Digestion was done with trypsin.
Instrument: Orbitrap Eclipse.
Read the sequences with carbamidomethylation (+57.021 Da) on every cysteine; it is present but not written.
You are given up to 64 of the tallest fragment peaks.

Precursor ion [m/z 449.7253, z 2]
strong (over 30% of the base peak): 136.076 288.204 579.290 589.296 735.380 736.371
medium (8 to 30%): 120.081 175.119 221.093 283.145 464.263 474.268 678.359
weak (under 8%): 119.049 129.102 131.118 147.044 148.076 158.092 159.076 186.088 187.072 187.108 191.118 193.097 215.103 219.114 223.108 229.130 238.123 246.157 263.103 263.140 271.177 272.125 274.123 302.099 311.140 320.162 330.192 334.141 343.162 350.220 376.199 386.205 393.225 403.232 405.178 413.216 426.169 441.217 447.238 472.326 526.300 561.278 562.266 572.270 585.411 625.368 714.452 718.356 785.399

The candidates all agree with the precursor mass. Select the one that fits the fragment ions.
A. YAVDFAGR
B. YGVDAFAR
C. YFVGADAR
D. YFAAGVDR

(B)

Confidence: 99%
Peak assignments:
m/z 175.119: y1
m/z 246.157: y2
m/z 393.225: y3
m/z 464.263: y4
m/z 579.290: y5
m/z 678.359: y6
m/z 735.380: y7
m/z 221.093: b2
m/z 320.162: b3
m/z 158.092: y1-NH3
m/z 229.130: y2-NH3
m/z 376.199: y3-NH3
m/z 447.238: y4-NH3
m/z 561.278: y5-H2O
m/z 562.266: y5-NH3
m/z 718.356: y7-NH3
m/z 193.097: a2
m/z 441.217: parent-NH3 2+
m/z 159.076: DA-CO internal
m/z 187.072: DA internal
m/z 187.108: VD-CO internal
m/z 191.118: AF-CO internal
m/z 215.103: VD internal
m/z 219.114: AF internal
m/z 272.125: GVD internal
m/z 334.141: DAF internal
m/z 343.162: GVDA internal
m/z 405.178: DAFA internal
m/z 120.081: Imm-F
m/z 136.076: Imm-Y
Probable co-eluting peptide: LCVLHEK [z=2] - b2 274.123, y3 413.216, y4 526.300, y5 625.368, y6 785.399